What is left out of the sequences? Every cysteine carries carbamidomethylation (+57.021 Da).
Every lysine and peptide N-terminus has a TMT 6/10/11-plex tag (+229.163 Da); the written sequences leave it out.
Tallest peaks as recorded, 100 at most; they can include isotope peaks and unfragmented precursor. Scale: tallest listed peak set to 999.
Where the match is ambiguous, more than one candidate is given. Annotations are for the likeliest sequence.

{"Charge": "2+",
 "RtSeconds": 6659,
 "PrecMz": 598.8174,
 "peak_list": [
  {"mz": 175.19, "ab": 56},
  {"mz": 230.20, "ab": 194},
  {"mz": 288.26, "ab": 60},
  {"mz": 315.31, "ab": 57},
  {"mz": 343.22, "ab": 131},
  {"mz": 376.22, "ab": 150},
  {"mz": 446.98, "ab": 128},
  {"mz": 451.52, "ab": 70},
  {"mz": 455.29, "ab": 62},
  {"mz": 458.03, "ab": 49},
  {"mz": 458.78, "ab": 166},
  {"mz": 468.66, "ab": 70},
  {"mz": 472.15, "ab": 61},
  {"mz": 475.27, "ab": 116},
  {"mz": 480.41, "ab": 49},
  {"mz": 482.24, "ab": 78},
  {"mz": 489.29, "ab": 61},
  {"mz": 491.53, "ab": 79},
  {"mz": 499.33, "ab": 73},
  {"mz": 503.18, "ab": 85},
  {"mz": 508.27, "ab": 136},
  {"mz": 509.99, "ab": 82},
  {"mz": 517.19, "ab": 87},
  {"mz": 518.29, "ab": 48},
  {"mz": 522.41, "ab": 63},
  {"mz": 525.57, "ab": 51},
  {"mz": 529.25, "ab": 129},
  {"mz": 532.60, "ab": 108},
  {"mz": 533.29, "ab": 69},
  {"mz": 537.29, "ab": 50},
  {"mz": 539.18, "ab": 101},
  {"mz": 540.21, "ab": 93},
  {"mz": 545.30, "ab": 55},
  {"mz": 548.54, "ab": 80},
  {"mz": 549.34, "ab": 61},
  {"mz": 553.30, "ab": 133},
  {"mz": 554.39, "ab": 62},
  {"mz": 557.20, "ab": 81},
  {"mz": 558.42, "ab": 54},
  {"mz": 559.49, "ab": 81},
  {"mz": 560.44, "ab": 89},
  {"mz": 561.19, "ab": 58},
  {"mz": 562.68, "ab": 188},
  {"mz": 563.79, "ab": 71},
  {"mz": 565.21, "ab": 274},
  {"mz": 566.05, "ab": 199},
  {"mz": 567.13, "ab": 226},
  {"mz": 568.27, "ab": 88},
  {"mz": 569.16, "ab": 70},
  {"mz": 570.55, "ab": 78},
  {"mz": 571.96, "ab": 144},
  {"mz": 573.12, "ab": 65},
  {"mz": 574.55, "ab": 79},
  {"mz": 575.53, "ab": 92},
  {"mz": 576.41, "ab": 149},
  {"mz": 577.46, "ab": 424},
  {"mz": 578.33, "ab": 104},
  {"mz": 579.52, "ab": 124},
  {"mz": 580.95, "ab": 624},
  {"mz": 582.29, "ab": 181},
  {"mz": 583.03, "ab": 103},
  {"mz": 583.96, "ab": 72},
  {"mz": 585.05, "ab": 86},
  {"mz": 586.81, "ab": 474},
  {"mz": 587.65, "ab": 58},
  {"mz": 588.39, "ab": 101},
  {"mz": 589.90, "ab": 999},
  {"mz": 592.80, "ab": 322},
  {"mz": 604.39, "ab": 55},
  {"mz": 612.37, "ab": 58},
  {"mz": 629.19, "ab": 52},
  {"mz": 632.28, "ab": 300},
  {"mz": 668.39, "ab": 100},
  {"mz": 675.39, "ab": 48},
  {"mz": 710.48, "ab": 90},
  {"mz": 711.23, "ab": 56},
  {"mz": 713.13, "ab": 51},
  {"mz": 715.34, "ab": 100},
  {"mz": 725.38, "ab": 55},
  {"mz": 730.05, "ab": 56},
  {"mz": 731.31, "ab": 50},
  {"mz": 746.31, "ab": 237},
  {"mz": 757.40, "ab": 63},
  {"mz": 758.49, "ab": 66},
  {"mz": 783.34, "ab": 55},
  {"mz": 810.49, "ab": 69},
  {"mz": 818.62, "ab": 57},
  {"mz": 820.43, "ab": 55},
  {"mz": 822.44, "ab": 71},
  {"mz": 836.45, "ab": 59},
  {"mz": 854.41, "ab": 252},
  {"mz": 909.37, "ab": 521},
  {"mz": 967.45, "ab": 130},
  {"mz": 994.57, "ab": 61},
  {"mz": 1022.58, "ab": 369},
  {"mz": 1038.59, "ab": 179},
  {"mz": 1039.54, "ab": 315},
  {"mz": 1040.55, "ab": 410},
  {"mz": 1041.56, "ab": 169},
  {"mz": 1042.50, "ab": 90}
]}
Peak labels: prec-H2O 2+ at 589.90; b5 at 909.37; b6 at 1022.58; b3 at 632.28; y4 at 565.21; y6 at 854.41; b4 at 746.31; b1 at 343.22; a2 at 475.27; b2 at 503.18; y2 at 288.26; a1 at 315.31; y1 at 175.19
Candidate peptides:
* LCENYIR (98%)
Modified residues: only the fixed ones | Formula: C49[13C]4H86N13[15N]O15S | Calculated monoisotopic mass: 1195.6222 Da | Mass error: -1.7 ppm | Explained intensity: 26% | Order taken from the database: none

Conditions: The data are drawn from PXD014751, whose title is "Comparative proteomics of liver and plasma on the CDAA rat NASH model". Species sampled: Rattus norvegicus. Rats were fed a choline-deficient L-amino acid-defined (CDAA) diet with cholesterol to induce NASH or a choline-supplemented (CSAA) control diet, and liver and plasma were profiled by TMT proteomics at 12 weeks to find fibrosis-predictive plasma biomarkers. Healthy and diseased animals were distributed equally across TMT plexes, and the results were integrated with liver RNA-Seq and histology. Experimental condition: strain: Han Wistar (RjHan:WI); time: 12 weeks on diet; diet: CDAA and CSAA animals mixed in one TMT plex. Digestion: trypsin. Instrument used: Orbitrap Fusion Lumos. Fragmentation used: CID. Fragments were measured at unit resolution, so match them within 0.5 m/z.